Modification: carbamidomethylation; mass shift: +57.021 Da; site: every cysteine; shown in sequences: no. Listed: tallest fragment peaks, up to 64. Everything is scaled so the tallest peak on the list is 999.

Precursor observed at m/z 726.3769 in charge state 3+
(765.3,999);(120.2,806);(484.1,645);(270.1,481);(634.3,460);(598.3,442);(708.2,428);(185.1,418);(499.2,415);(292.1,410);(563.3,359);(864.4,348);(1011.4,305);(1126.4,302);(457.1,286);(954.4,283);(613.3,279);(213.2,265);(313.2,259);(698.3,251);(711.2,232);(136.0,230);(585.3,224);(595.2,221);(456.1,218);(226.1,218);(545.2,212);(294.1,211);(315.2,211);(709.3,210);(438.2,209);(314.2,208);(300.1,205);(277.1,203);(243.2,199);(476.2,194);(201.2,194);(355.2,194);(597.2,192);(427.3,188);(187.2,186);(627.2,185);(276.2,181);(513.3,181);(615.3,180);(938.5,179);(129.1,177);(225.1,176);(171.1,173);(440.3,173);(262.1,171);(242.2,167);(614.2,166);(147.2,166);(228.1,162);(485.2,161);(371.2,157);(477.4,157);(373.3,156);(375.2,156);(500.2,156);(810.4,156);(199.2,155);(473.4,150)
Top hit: VLPQSGEVQLDFVMASTLDK, 99%
Modified residues: none
Formula: C96H157N23O32S
Mass error: +0.1 ppm
Share of listed intensity explained: 37%
Bond coverage: 15 of 19
Protein: Uncharacterized protein (SPN3US_0065, G5DEF8)
Residues: 38-57
Species: Salmonella phage
Observed mass: 2176.109 Da
Fragment matches:
mz,ion
120.2,imm. F
129.1,y1-H2O
147.2,y1
185.1,a2
213.2,b2
262.1,y2
375.2,y3
438.2,b4
476.2,y4
545.2,y5-H2O
563.3,y5
634.3,y6
711.2,b7
765.3,y7
810.4,b8
864.4,y8
938.5,b9
1011.4,y9
1126.4,y10

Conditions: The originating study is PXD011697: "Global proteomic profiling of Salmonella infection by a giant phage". Biological source: Salmonella phage SPN3US. Sample conditions: material: cells; medium: M9CA medium with glucose. Digest: trypsin. Measured on Orbitrap Fusion Lumos. Fragment masses are of low resolution, good to about 0.5 m/z.